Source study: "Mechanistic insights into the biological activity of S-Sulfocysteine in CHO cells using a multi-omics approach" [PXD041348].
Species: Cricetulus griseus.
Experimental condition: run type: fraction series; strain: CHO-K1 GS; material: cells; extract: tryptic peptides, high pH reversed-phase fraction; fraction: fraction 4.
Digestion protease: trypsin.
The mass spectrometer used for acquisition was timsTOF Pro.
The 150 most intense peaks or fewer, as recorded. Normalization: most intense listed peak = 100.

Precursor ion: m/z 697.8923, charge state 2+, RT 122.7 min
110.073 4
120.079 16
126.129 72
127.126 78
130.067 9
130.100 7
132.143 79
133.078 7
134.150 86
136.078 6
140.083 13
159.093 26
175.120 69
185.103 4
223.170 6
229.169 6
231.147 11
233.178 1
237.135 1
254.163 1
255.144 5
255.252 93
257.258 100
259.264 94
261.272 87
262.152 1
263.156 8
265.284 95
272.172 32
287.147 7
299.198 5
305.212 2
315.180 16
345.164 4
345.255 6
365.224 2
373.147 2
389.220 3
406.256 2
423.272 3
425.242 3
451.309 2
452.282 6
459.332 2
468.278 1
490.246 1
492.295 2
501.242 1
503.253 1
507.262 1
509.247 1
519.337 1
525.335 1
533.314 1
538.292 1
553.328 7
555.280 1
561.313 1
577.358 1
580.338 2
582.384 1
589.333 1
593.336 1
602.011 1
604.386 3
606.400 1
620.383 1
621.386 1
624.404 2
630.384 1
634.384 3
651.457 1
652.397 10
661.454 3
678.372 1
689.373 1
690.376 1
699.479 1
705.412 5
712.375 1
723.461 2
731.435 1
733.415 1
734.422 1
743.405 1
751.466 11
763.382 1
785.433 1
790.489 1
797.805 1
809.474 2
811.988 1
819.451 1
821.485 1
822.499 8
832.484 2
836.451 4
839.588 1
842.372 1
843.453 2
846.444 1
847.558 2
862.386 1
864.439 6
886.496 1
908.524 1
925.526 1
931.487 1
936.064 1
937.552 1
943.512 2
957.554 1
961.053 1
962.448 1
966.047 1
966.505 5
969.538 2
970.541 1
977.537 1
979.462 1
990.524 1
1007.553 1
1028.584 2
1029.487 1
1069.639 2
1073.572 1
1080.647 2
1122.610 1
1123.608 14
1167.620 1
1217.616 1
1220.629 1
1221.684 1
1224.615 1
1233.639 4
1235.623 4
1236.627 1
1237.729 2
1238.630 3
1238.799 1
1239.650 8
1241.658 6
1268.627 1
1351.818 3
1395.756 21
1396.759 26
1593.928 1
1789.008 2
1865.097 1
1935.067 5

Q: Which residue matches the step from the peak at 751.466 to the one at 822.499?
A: It works out to 71.033, which fits alanine (A) (residue mass 71.037).

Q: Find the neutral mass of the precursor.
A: 1393.770 Da, calculated as (m/z − 1.00728) × 2.

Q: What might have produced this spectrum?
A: (+304.21)-FTVVAWDPR - 99%

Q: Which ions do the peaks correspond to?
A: 175.120 is y1 +R, 272.172 is y2 +P, 287.147 is y4 2+ +WD, 943.512 is y8, 452.282 is b1 +(+304.21)-F, 553.328 is b2 +T, 652.397 is b3 +V, 751.466 is b4 +V, 822.499 is b5 +A, 1123.608 is b7 +WD, 254.163 is y2-H2O, 255.144 is y2-NH3, 634.384 is b3-H2O, 525.335 is a2, 624.404 is a3, 689.373 is precursor-NH3 2+, 373.147 is int AWD, 120.079 is imm. F, 159.093 is imm. W, 305.212 is tag ion, 126.129 is tag reporter, 127.126 is tag reporter, 132.143 is tag reporter, 134.150 is tag reporter
Further peaks fit a co-eluting peptide: (+304.21)-LDTAMWLSR, charge 2, m/z 698.88; its peaks: 262.152 is y2, 561.313 is y4, 705.412 is b4, 836.451 is b5, 864.439 is y7, 979.462 is y8